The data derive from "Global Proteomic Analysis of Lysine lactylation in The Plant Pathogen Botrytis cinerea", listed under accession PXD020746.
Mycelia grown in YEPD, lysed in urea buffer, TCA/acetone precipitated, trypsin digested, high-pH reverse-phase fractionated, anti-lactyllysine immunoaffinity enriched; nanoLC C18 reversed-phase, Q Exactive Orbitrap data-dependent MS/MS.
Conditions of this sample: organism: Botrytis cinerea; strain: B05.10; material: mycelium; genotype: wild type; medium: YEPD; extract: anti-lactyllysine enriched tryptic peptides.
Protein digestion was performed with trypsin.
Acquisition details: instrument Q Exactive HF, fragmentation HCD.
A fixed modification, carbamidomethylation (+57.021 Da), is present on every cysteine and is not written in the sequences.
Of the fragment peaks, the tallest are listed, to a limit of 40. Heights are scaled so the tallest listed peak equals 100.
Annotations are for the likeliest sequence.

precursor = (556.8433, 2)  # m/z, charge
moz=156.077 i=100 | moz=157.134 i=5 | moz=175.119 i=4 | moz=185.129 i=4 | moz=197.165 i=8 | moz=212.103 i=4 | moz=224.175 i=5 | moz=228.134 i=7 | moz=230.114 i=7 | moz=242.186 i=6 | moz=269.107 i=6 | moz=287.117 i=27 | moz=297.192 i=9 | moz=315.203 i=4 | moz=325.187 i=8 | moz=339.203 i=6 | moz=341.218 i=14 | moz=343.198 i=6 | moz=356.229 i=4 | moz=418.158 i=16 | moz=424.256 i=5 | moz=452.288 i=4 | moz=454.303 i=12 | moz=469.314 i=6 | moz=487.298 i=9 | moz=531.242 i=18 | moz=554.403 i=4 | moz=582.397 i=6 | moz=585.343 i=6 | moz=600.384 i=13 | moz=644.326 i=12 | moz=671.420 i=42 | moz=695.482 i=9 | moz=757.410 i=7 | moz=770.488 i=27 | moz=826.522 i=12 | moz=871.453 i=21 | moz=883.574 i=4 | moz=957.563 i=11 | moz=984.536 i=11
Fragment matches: 175.119 = y1 | 212.103 = b3-H2O | 230.114 = b3 | 315.203 = a4 | 325.187 = b4-H2O | 343.198 = b4 | 424.256 = b5-H2O | 487.298 = y4 | 600.384 = y5 | 671.420 = y6 | 770.488 = y7 | 883.574 = y8
Call: AGTLVAIALQR (confidence 0.99)
Calculated mass: 1111.6713 Da
Precursor error: +0.6 ppm
Share of listed intensity explained: 28%
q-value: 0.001
Observed mass: 1111.672 Da